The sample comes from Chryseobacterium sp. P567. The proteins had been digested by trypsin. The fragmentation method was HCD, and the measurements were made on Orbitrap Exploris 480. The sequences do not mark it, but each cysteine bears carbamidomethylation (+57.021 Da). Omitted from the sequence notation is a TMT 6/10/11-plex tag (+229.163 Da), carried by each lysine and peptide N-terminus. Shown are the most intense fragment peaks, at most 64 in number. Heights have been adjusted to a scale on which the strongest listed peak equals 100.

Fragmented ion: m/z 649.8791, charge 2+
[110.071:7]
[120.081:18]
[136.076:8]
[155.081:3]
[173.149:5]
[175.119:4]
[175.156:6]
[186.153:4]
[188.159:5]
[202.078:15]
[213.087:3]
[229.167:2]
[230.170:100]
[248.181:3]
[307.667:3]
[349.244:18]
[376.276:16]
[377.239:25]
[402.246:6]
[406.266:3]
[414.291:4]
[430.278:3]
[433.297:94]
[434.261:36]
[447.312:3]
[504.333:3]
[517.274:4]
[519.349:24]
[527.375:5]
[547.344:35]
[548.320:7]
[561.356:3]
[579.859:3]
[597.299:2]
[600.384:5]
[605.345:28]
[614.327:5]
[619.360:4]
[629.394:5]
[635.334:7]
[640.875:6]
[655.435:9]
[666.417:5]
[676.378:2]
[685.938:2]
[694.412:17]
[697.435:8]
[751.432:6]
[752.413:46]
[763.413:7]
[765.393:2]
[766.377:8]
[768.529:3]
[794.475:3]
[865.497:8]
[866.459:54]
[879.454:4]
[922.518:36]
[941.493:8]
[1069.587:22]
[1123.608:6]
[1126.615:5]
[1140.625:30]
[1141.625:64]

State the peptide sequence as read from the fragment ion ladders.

The precursor sits at m/z 649.8791 with charge 2+, so the neutral mass is 1297.744 Da.

The y series is read from the C-terminus and starts from water plus a proton (19.018):
y1 376.276: +357.258 = K(+229.16)
y2 433.297: +57.021 = G
y3 548.320: +115.023 = D
y4 605.345: +57.025 = G
y5 752.413: +147.068 = F
y6 865.497: +113.084 = L/I
y7 922.518: +57.021 = G
Remainder from the last y ion to MH+: 376.23 = F with the terminal +229.16

Series: b; read from: N-terminus; start: a proton (1.007):
b1 377.239: +376.232 = F with the terminal +229.16
b2 434.261: +57.022 = G
b3 547.344: +113.083 = L/I
b4 694.412: +147.068 = F
b5 751.432: +57.020 = G
b6 866.459: +115.027 = D
Gap from the last b ion to MH+ - H2O: 414.28 = tentatively G + K(+229.16), order unknown

The match is FGIFGDGK (calculated mass 1297.744 Da). Caveat: nothing in these steps tells L from I.

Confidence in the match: very high
Peaks accounted for:
m/z 120.081: immonium F
m/z 230.170: cleaved tag
m/z 349.244: a1
m/z 376.276: y1
m/z 377.239: b1
m/z 406.266: a2
m/z 433.297: y2
m/z 434.261: b2
m/z 519.349: a3
m/z 547.344: b3
m/z 548.320: y3
m/z 605.345: y4
m/z 640.875: precursor-H2O^2
m/z 666.417: a4
m/z 694.412: b4
m/z 751.432: b5
m/z 752.413: y5
m/z 865.497: y6
m/z 866.459: b6
m/z 922.518: y7